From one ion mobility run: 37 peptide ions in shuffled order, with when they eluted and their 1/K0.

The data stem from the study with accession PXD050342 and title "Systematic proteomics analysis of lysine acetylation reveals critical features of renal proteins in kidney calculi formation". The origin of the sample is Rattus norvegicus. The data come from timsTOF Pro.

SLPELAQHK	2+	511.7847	18.0	0.879
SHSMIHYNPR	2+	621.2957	9.2	0.966
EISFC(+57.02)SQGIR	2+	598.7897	36.3	0.916
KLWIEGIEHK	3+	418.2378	34.7	0.765
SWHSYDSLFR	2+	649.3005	46.1	0.975
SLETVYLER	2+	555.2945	40.7	0.908
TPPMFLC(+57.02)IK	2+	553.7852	62.6	0.888
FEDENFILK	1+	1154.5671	52.1	1.338
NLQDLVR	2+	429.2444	33.6	0.799
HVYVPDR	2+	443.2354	10.0	0.874
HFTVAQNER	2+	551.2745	9.1	0.912
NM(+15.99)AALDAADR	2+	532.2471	11.5	0.857
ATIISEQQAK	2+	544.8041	14.6	0.893
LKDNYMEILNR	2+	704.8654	44.6	1.015
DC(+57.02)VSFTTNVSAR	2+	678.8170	32.8	0.997
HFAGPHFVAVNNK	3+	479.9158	22.9	0.836
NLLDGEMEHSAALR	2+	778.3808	42.3	1.085
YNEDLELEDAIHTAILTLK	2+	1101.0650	81.1	1.327
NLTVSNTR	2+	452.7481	10.4	0.823
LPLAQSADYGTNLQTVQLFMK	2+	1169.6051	79.3	1.328
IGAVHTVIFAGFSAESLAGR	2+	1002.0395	71.6	1.242
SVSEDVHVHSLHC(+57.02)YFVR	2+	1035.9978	33.8	1.278
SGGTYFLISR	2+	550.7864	48.7	0.850
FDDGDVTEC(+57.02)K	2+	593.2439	15.2	0.912
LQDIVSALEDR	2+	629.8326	58.3	0.971
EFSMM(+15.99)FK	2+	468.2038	41.5	0.828
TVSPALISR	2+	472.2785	28.6	0.842
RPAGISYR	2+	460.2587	9.2	0.833
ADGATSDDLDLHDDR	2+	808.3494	18.7	1.053
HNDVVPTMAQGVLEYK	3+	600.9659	53.7	0.944
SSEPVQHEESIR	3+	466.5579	8.9	0.792
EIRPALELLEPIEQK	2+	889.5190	69.1	1.155
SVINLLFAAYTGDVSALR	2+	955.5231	84.3	1.179
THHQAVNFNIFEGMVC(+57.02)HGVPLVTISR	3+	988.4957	77.3	1.101
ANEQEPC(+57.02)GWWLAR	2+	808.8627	58.5	1.072
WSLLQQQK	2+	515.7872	41.1	0.864
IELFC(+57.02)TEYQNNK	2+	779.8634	47.9	1.061